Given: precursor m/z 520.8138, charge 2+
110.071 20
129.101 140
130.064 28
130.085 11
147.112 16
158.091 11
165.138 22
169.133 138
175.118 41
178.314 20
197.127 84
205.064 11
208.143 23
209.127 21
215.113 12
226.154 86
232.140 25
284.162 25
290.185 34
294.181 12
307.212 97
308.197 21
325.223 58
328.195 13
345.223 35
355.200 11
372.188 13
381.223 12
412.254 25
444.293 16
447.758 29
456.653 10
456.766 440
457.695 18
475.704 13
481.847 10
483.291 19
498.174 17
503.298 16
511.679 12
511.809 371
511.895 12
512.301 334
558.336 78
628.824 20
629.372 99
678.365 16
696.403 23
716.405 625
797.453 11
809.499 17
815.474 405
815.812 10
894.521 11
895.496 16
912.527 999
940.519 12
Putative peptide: KPVSANVLGR
Est. probability: 99%
Modified residues: none; Chemical formula: C45H81N15O13; Mass error: -0.7 ppm; Share of listed intensity explained: 89%; Backbone bonds with an ion: 9 of 9; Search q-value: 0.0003; Residues the ladder does not order: none
Explained peaks:
y1-NH3 158.091
PV-CO internal 169.133
y1 175.118
PV internal 197.127
b2-H2O 208.143
b2-NH3 209.127
y2-NH3 215.113
b2 226.154
y2 232.140
PVS internal 284.162
b3-H2O 307.212
b3-NH3 308.197
b3 325.223
y3-NH3 328.195
y3 345.223
PVSA internal 355.200
VSAN internal 372.188
b4 412.254
y4 444.293
y9-H2O++ 447.758
y9++ 456.766
b5 483.291
p-H2O++ 511.809
p-NH3++ 512.301
y5 558.336
y6 629.372
b7 696.403
y7 716.405
y8 815.474
y9-H2O 894.521
y9-NH3 895.496
y9 912.527

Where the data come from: Species listed for the study: Yarrowia lipolytica and Rhodotorula toruloides. The digesting enzyme was trypsin. MS2 fragmentation method: HCD.